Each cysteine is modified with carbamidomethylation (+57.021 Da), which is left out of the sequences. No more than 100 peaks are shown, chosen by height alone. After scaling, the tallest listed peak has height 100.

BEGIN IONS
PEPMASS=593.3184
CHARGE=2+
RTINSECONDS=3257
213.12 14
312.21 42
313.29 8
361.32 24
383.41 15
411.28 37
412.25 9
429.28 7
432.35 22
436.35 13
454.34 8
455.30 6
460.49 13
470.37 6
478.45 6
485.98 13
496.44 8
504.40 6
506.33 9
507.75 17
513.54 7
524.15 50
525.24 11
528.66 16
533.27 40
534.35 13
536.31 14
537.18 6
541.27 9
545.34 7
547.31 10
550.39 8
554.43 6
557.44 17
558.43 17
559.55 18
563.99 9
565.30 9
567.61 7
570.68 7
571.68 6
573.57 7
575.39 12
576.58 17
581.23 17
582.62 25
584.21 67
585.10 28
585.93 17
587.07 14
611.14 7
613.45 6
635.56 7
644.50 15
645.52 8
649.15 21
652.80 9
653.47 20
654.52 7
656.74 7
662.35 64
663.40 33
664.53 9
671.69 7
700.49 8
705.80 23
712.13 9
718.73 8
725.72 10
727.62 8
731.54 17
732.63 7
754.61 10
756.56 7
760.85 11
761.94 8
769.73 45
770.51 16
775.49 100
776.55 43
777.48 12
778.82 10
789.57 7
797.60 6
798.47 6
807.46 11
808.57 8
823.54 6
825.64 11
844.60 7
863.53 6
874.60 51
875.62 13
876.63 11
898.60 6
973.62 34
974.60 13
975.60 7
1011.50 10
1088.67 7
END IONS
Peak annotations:
b2+	213.12
b3+	312.21
y2+	361.32
b4+	411.28
b4+ iso1	412.25
y3+	432.35
b5-H2O+	506.33
b5+	524.15
b5+ iso1	525.24
y4+	533.27
y4+ iso1	534.35
parent-H2O++	584.21
b6+	653.47
b6+ iso1	654.52
y5+	662.35
y5+ iso1	663.40
b7+	754.61
y6+	775.49
y6+ iso1	776.55
a8+	797.60
b8-H2O+	807.46
b8+	825.64
y7+	874.60
y7+ iso1	875.62
y8+	973.62
y8+ iso1	974.60
b9+	1011.50
y9+	1088.67
Ranked matches:
1. PDVVLETAWR 99%
Molecular formula: C54H84N14O16; Monoisotopic mass: 1184.6190 Da; Mass error: +2.8 ppm; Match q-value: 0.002; Measured neutral mass: 1184.622 Da; Stretches of unproven order: none

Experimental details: The sample analysed here came from Mus musculus. Sample details: run type: fraction series; material: brain; extract: whole proteome, in-gel tryptic digest; fraction: 3. The sample was digested using trypsin. Fragment spectra were generated by CID and measured on LTQ Orbitrap. Fragment masses are of low resolution, good to about 0.5 m/z.